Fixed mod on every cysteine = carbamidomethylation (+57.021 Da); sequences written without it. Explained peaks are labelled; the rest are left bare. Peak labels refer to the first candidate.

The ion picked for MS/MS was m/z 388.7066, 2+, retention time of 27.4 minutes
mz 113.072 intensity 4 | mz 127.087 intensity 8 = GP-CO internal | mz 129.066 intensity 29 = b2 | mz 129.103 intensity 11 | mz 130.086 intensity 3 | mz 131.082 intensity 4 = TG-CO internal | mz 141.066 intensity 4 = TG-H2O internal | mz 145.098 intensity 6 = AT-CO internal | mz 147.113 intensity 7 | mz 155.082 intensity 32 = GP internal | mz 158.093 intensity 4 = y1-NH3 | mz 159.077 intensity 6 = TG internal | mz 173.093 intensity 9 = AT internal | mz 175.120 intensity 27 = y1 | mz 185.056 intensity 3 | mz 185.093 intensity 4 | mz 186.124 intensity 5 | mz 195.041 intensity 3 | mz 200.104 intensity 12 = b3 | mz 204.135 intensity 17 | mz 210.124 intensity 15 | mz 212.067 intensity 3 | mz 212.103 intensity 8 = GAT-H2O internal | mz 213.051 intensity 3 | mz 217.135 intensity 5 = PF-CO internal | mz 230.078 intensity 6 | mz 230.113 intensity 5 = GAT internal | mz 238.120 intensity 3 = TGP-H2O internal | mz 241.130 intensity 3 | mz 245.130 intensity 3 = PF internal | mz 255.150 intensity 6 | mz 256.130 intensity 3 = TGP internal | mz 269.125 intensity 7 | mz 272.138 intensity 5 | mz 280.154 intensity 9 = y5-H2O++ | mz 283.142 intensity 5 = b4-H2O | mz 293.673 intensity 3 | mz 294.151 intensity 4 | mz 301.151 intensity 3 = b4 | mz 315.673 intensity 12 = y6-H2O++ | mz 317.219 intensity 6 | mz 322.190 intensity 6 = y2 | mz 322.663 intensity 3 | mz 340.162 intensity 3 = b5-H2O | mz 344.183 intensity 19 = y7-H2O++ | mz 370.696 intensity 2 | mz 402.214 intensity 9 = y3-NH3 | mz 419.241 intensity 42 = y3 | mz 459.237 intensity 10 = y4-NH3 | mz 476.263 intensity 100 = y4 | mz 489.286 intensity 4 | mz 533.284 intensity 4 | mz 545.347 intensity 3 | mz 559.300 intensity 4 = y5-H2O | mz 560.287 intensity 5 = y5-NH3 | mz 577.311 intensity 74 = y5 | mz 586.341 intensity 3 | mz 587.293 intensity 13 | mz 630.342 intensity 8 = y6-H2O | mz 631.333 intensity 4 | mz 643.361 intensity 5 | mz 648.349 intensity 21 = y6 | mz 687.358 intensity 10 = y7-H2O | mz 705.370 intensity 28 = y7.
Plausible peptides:
  AGATGPFR (high)
Chemical formula: C34H53N11O10
Share of listed intensity explained: 77%
Backbone bonds with an ion: 7 of 7
Order not fixed by the main ion series: none

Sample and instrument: Species sampled: Homo sapiens. MS/MS fragmentation: HCD.